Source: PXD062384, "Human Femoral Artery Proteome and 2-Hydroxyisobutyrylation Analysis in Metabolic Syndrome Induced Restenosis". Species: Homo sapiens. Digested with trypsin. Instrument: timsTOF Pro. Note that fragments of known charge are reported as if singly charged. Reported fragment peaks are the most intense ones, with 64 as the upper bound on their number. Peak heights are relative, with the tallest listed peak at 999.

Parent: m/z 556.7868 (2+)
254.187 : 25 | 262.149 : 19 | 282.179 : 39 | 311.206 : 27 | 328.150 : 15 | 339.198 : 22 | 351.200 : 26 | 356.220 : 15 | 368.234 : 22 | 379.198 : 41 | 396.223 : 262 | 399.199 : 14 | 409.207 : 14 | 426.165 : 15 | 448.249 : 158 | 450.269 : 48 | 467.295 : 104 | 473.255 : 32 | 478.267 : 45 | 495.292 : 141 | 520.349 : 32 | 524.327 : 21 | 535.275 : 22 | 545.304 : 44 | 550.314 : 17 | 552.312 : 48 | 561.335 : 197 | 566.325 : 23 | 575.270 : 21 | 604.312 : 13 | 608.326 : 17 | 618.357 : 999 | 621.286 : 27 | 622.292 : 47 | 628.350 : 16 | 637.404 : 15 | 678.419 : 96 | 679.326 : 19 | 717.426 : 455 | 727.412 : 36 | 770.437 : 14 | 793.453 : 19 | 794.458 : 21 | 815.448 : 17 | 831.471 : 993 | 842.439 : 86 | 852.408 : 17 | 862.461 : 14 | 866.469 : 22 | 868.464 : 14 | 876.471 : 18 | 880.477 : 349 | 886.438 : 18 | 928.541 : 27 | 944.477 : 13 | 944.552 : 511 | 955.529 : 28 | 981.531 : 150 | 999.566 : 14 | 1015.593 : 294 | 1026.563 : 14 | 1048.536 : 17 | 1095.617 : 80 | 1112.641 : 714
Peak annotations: {"y5(2+)": 311.206, "y4": 520.349, "y6": 678.419, "y7": 793.453, "y8-18": 862.461, "y8": 880.477, "y9": 981.531}
Peptide: MTSDGTLFIK - 90%
Calculated monoisotopic mass: 1111.5583 Da; Explained intensity: 10%; Bond coverage: 6 of 9; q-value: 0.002; Protein: Hemicentin-1 (HMCN1, Q96RW7); Residues: 660-669; Species: Homo sapiens; Residues the ladder does not order: L7-K10